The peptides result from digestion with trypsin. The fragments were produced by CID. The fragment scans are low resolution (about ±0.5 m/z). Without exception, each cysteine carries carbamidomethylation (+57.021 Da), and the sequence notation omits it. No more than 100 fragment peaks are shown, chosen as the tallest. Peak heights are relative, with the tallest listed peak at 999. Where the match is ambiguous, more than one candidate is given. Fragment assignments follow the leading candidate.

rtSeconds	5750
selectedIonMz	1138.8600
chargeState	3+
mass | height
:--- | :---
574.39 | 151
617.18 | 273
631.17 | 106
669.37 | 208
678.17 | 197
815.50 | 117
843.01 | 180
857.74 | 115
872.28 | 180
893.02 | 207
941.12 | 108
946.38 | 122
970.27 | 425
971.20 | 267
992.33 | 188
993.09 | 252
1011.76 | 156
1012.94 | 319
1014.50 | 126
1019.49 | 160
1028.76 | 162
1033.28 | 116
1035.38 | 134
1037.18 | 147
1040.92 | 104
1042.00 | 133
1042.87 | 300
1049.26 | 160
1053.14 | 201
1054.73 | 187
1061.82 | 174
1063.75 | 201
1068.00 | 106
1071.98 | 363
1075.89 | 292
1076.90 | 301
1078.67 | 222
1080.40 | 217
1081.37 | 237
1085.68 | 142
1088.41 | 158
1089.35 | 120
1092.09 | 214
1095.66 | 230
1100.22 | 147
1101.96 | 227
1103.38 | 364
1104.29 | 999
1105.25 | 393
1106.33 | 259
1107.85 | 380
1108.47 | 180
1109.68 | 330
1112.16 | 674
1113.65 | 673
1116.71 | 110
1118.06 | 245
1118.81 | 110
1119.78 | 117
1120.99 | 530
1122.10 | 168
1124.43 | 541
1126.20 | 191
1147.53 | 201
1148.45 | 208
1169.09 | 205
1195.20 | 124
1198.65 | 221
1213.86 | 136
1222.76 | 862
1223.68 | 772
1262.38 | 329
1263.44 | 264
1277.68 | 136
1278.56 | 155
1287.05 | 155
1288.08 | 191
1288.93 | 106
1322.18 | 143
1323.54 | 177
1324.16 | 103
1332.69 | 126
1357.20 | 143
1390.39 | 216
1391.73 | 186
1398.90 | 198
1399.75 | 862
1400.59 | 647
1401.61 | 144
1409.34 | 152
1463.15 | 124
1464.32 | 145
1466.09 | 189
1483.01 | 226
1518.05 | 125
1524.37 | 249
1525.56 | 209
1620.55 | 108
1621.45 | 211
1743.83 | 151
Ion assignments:
- y6, 678.17
- y10, 1147.53
- y10^2, 574.39
- y11 +D, 1262.38
- y12 +F, 1409.34
- y13 +D, 1524.37
- y15^2 +LF, 893.02
- y17^2 +QA, 992.33
- y18^2 +V, 1042.00
- y21^2 +PTY, 1222.76
- b5, 617.18
- b8 +PQQ, 970.27
- b14^2, 815.50
- b18^2, 1076.90
- b26^2, 1518.05
- b9-18, 1049.26
- b8 M+1, 971.20
- y11 M+1, 1263.44
- y13 M+1, 1525.56
Match: DIEQMPQQPTYVQALFDFDPQEDGELGFR with an M+1 precursor [50%]; or DIEQMPQQ(deam)PTYVQALFDFDPQEDGELGFR [10%]; or DIEQMPQ(deam)QPTYVQALFDFDPQEDGELGFR [5%]; or something else [35%]
Neutral mass: 3413.558 Da (M+1 peak)